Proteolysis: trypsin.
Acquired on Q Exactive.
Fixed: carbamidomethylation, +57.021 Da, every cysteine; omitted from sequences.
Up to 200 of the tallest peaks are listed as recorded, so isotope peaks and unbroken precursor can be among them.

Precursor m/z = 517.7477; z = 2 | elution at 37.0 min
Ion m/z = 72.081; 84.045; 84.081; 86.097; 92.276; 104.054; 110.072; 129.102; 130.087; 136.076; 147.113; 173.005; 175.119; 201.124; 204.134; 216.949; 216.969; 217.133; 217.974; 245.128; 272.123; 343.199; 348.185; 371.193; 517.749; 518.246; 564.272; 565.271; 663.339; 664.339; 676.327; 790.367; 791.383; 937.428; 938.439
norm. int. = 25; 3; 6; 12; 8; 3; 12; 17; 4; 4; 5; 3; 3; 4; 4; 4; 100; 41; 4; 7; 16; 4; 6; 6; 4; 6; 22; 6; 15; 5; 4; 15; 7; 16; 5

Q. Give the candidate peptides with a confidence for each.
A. PFNDVNGSGK
Confidence in the match: high

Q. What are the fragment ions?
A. y1 +K at 147.113, y2 +G at 204.134, y4 +GS at 348.185, y7 +DVN at 676.327, y8 +N at 790.367, y9 +F at 937.428, b2 +PF at 245.128, y1-H2O at 129.102, y1-NH3 at 130.087, a2 at 217.133, parent++ at 517.749, imm(V) at 72.081, imm(K-NH3) at 84.081, y9 iso1 at 938.439

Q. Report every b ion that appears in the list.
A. b2.